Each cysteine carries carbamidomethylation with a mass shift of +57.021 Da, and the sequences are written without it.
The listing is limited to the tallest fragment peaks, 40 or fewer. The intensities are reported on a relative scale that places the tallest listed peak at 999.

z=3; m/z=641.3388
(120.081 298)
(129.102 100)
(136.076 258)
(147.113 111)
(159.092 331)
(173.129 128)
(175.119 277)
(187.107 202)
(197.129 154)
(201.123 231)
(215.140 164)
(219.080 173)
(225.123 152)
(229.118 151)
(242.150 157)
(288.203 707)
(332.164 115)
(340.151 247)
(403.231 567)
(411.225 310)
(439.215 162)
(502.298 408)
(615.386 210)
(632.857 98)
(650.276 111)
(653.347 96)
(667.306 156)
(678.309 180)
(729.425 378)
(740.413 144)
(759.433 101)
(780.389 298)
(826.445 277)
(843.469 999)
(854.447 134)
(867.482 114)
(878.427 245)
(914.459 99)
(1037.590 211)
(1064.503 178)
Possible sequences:
1. IQLVAAYVWSLSNSENK: 90%
Theoretical neutral mass: 1920.9945 Da
Error: +0.0 ppm
Share of listed intensity explained: 19%
Backbone bonds with an ion: 6 of 16
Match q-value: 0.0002
From protein: Cbb3-type cytochrome c oxidase subunit (VC_1439, Q9KS22)
Residues: 310-326
Neutral mass: 1920.995 Da
Ions assigned:
  129.102 y1-H2O+
  136.076 immonium Y
  147.113 y1+
  159.092 immonium W
  225.123 b2-NH3+
  242.150 b2+
  678.309 y6+
  759.433 b7+
  878.427 y8+
  1064.503 y9+
Likely co-fragmented peptide: SMIIPTMIGLTIAVHNGR, charge 3, m/z 642.02; its peaks: y1+ 175.119, b2+ 219.080, b3+ 332.164, y6+ 653.347, y8+ 867.482, y10+ 1037.590

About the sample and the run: Material from Vibrio cholerae O1 biovar El Tor str. N16961 was analysed. Conditions of this sample: strain: N16961; material: membrane fraction; fraction: gel band 10. Proteins were cut into peptides with trypsin. MS instrument: Orbitrap Fusion Lumos.